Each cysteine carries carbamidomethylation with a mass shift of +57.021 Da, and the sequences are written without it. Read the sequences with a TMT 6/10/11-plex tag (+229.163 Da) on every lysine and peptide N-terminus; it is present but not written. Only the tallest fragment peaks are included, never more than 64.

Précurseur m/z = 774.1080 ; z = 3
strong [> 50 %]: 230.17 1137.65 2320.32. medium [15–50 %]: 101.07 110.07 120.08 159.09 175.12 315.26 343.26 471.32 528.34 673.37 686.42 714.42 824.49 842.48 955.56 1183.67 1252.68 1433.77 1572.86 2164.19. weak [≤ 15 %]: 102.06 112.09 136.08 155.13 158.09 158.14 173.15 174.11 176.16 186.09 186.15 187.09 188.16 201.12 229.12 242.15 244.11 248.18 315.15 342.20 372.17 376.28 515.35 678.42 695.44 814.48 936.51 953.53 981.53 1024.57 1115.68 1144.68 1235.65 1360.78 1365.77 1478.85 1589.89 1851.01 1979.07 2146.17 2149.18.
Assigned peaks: y1 +R 175.12; y3 +YK 695.44; y4 +E 824.49; y5 +E 953.53; y6 +A 1024.57; y7 +L 1137.65; y8 +D 1252.68; y9 +I 1365.77; y10 +L 1478.85; b1 +L 343.26; b2 +Q 471.32; b3 +G 528.34; b4 +W 714.42; b5 +Q 842.48; b6 +L 955.56; b8 +ID 1183.67; y1-NH3 158.09; y2-NH3 515.35; y3-NH3 678.42; y5-NH3 936.51; y8-NH3 1235.65; y11-NH3 1589.89; a1 315.26; a4 686.42; a5 814.48; parent 2320.32; int. QG 186.09; int. ID-CO 201.12; int. ID 229.12; int. QL 242.15; int. GW 244.11; int. WQ 315.15; int. LID 342.20; int. QGW 372.17; imm Q 101.07; imm E 102.06; imm R-NH3 112.09; imm Y 136.08; imm W 159.09; cleaved tag 230.17
Plausible peptides:
1. LQGWQLIDLAEEYKR (confidence 0.99)
Mods: only the fixed ones
Precursor error: +1.3 ppm
Matched intensity: 71%
Bond coverage: 13 of 14
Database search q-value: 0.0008
Protein: Phosphatidylinositol-3,5-bisphosphate 3-phosphatase MTMR6 (MTMR6, Q9Y217)
Location: 122-136
Organism: Homo sapiens
Neutral mass: 2319.302 Da
Residues the ladder does not order: Y13-K14

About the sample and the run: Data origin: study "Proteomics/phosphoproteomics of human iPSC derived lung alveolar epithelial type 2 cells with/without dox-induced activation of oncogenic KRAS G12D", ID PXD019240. This one is from Homo sapiens. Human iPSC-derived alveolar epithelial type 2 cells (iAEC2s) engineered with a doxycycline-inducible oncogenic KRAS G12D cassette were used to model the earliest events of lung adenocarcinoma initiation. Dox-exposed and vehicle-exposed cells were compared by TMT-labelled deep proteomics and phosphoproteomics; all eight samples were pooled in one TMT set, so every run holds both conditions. Conditions of this sample: strain: iPSC line with NKX2-1 GFP and SFTPC tdTomato reporters; material: iPSC-derived alveolar epithelial type 2 cells; genotype: doxycycline-inducible KRAS G12D in AAVS1; extract: whole proteome; tmt mix: doxycycline vs vehicle. The protease used was trypsin. Mass spectrometer: Q Exactive HF-X. The peak lists were processed by MaxQuant, which moves fragments of known charge to their 1+ m/z.